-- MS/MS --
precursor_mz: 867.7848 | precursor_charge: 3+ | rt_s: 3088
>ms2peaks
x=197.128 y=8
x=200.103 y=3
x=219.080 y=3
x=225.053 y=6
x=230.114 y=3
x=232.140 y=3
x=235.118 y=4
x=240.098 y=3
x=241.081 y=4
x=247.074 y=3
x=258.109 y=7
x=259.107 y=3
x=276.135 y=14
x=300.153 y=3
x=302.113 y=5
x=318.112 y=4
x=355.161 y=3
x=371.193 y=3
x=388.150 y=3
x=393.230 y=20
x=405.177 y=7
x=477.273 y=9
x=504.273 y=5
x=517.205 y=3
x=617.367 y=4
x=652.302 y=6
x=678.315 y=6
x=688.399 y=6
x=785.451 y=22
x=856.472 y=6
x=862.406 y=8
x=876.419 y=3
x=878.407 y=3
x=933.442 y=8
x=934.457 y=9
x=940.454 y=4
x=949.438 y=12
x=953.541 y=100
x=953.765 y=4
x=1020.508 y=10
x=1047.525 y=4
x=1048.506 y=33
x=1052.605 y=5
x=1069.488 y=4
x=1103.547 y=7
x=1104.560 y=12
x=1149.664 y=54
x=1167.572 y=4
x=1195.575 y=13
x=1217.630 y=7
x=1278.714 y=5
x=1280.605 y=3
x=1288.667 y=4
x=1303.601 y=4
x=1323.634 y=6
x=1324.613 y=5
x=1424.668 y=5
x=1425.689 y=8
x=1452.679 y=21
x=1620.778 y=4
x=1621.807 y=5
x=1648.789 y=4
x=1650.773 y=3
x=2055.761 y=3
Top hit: TAFTERDGAVFQEPVPAPALTVER
Assignment confidence: 99%
Mods: none
Calculated mass: 2600.3235 Da
Precursor error: +3.5 ppm
Cleavages seen: 12 of 23
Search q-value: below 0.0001
Precursor neutral mass: 2600.333 Da
Stretches of unproven order: T1-G8, P16-A17, T21-R24
Explained peaks: 504.27 -> y4 | 617.37 -> y5 | 688.40 -> y6 | 785.45 -> y7 | 393.23 -> y7^2+ | 953.54 -> y9 | 477.27 -> y9^2+ | 1052.61 -> y10 | 1149.66 -> y11 | 1278.71 -> y12 | 878.41 -> b8 | 949.44 -> b9 | 1048.51 -> b10 | 1195.58 -> b11 | 1323.63 -> b12 | 1452.68 -> b13 | 1648.79 -> b15 | 1020.51 -> a10 | 197.13 -> int PV | 230.11 -> int QE-CO | 240.10 -> int QE-H2O | 258.11 -> int QE | 276.14 -> int FQ | 355.16 -> int QEP | 405.18 -> int FQE

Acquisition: Source species: Streptomyces peucetius subsp. caesius. The proteins underwent trypsin digestion. Setup: Q Exactive HF, HCD.